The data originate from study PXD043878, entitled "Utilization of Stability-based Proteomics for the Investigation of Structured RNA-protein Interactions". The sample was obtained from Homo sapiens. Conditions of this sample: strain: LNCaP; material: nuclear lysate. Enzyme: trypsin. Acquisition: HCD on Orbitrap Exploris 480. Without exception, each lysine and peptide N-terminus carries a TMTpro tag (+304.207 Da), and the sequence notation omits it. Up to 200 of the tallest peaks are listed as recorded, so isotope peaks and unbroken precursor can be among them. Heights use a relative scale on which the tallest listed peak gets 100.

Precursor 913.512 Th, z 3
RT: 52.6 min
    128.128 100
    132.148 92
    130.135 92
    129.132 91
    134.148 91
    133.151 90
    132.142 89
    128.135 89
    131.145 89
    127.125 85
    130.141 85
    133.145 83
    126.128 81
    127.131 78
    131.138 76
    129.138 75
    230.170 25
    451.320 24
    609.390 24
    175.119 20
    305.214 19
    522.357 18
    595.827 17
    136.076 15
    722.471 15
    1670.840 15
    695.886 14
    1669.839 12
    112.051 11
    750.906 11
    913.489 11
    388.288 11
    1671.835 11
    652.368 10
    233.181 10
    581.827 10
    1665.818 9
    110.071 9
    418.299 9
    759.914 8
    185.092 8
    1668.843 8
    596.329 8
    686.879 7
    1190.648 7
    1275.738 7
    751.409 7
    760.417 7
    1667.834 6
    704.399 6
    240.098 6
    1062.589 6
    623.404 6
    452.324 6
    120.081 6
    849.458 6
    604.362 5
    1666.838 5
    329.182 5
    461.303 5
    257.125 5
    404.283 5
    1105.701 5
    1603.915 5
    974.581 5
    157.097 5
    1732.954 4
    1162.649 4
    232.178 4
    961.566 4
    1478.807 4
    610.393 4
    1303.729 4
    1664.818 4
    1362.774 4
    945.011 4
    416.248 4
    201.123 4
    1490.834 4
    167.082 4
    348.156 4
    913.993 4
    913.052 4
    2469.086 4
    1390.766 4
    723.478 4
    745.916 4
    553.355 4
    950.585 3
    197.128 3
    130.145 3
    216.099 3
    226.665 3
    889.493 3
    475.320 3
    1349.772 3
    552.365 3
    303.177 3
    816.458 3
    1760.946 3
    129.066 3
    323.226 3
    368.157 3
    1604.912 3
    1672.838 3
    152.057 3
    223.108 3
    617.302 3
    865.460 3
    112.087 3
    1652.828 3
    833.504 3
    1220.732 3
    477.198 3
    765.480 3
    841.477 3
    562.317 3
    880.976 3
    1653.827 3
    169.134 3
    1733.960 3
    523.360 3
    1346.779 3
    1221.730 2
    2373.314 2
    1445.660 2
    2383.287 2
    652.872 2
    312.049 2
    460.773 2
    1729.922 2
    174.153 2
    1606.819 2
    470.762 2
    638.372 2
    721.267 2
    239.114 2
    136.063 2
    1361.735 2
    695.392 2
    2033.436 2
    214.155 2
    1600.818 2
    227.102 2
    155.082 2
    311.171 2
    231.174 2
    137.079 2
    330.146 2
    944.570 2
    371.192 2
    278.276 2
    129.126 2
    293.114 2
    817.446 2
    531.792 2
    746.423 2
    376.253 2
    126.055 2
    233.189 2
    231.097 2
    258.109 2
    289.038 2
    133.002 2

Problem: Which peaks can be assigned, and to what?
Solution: 451.320 y1, 522.357 y2, 609.390 y3, 722.471 y4, 418.299 b1, 1062.589 b7, 531.792 b7(2+), 1190.648 b8, 595.827 b8(2+), 1303.729 b9, 652.368 b9(2+), 1390.766 b10, 695.886 b10(2+), 759.914 b11(2+), 816.458 b12(2+), 1760.946 b13, 880.976 b13(2+), 945.011 b14(2+), 833.504 y5-NH3, 961.566 y6-NH3, 686.879 b10-H2O(2+), 750.906 b11-H2O(2+), 1162.649 a8, 1275.738 a9, 1362.774 a10, 1732.954 a13, 311.171 int SQI-H2O, 329.182 int SQI, 371.192 int QLE, 112.087 R-NH3 immonium, 305.214 cleaved tag, 126.128 reporter, 127.125 reporter, 127.131 reporter, 128.128 reporter, 128.135 reporter, 129.126 reporter, 129.132 reporter, 129.138 reporter, 130.135 reporter, 130.141 reporter, 130.145 reporter, 131.138 reporter, 131.145 reporter, 132.142 reporter, 132.148 reporter, 133.145 reporter, 133.151 reporter, 134.148 reporter, 452.324 y1 isotope, 523.360 y2 isotope, 596.329 b8(2+) isotope, 610.393 y3 isotope, 652.872 b9(2+) isotope, 723.478 y4 isotope, 751.409 b11-H2O(2+) isotope, 760.417 b11(2+) isotope, 1733.960 a13 isotope

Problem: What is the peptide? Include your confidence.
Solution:
* LRENSASQISQLEQQLSAK	very strong